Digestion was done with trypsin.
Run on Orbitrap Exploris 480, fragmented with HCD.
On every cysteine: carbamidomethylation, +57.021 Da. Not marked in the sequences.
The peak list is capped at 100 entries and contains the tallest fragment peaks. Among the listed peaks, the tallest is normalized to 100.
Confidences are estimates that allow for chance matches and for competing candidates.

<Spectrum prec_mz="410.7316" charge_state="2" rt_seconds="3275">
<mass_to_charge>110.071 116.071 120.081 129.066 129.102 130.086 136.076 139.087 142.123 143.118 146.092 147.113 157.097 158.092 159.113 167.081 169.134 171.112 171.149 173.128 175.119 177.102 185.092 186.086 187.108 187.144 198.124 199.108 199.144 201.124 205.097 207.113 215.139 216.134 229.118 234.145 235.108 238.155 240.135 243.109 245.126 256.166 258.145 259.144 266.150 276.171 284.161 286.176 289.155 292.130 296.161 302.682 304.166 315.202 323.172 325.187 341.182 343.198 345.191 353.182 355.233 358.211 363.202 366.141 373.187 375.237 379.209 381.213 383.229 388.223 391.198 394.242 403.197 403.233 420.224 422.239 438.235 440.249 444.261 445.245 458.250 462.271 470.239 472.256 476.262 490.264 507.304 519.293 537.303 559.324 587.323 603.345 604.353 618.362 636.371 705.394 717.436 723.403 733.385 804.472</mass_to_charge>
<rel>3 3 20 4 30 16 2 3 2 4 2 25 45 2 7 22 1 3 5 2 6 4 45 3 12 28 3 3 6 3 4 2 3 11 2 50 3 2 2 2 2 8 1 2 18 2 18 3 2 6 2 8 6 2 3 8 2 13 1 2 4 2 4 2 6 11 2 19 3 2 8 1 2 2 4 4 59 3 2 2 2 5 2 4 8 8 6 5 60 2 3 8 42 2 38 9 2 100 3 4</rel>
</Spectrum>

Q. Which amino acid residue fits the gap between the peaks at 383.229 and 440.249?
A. The peaks are 57.020 apart, matching glycine (G) with residue mass 57.021.

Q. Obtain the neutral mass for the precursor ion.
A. 819.449 Da = 2 × (m/z − 1.00728).

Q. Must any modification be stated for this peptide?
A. No modification to report.

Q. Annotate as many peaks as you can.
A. 120.081 -> imm F; 129.102 -> y(1)-H2O; 130.086 -> y(1)-NH3; 147.113 -> y(1); 157.097 -> a(2); 159.113 -> internal SV-CO; 167.081 -> b(2)-H2O; 171.149 -> internal VV-CO; 177.102 -> internal GF-CO; 185.092 -> b(2); 187.108 -> internal SV; 199.144 -> internal VV; 205.097 -> internal GF; 207.113 -> internal FS-CO; 216.134 -> y(2)-H2O; 234.145 -> y(2); 235.108 -> internal FS; 256.166 -> a(3); 266.150 -> b(3)-H2O; 284.161 -> b(3); 286.176 -> internal SVV; 292.130 -> internal GFS; 304.166 -> internal VGF; 343.198 -> internal SVVG; 355.233 -> a(4); 363.202 -> y(3)-H2O; 381.213 -> y(3); 383.229 -> b(4); 391.198 -> internal VGFS; 403.233 -> internal VVGF; 420.224 -> y(4)-H2O; 422.239 -> b(5)-H2O; 438.235 -> y(4); 440.249 -> b(5); 519.293 -> y(5)-H2O; 537.303 -> y(5); 559.324 -> a(6); 587.323 -> b(6); 618.362 -> y(6)-H2O; 636.371 -> y(6); 705.394 -> y(7)-H2O; 723.403 -> y(7)

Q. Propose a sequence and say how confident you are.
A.
1. PSVVGFSK	0.99

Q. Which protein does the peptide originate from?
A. Chaperone protein DnaK (dnaK, A0A857DFR9), residues 37 to 44.